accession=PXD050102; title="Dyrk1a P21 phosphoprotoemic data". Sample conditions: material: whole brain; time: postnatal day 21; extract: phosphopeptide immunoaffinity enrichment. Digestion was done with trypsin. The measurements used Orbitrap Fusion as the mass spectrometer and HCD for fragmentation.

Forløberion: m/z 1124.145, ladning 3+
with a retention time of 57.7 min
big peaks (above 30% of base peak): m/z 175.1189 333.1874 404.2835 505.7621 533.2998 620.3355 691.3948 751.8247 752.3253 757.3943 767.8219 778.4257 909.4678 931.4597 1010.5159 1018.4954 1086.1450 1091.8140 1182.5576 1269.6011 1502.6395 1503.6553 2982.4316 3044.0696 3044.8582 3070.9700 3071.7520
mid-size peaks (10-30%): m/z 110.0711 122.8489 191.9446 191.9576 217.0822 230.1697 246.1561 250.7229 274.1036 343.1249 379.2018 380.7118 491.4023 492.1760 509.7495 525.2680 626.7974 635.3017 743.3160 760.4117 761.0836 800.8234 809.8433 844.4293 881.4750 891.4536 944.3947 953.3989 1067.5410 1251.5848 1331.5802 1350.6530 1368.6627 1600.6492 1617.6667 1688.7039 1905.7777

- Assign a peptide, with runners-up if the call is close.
  [TMTpro]-VESASMTGDSVSEADGNES[Phospho]DSSSHSSLSAR, 98%

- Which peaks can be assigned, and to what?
  110.0711: imm H; 175.1189: y1; 217.0822: internal ES; 246.1561: y2; 274.1036: internal TGD; 333.1874: y3; 379.2018: y7^2; 404.2835: b1; 509.7495: y10^2; 533.2998: y5; 620.3355: y6; 691.3948: b4; 751.8247: y15-98^2; 752.3253: y15-98^2 iso1; 757.3943: y7; 760.4117: b5-18; 778.4257: b5; 800.8234: y15^2; 844.4293: y8; 881.4750: a6; 891.4536: b6-18; 909.4678: b6; 931.4597: y9; 1010.5159: b7; 1018.4954: y10; 1067.5410: b8; 1182.5576: b9; 1251.5848: b10-18; 1269.6011: b10; 1331.5802: y13-98; 1350.6530: b11-18; 1368.6627: b11; 1502.6395: y15-98; 1503.6553: y15-98 iso1; 1617.6667: y16-98; 1688.7039: y17-98

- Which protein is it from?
  Golgin subfamily A member 3 (Golga3, P55937), residues 294 to 323.